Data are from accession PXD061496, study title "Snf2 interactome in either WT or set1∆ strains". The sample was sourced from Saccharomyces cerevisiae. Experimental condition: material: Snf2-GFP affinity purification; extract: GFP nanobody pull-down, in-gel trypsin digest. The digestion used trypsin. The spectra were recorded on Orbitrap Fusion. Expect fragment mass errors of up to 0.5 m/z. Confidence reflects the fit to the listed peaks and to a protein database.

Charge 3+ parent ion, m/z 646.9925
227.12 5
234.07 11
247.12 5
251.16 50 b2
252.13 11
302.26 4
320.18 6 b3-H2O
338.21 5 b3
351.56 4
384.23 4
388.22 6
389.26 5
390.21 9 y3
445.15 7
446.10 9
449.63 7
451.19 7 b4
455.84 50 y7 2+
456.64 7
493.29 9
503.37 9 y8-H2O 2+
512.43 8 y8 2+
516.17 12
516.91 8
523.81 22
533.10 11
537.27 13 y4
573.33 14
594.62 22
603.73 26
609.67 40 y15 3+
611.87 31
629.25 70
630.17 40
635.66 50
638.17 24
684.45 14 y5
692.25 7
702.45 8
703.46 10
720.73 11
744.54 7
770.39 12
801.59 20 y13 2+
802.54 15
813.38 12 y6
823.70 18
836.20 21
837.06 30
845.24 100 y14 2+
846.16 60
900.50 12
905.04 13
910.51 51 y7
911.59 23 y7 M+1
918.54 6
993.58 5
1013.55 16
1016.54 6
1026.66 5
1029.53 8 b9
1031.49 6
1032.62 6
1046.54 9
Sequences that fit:
1. IHSIEVQSLPEFFTNR, carrying a sodium ion in place of a proton (+21.982 Da) at an undetermined site - 90%
Organism: Saccharomyces cerevisiae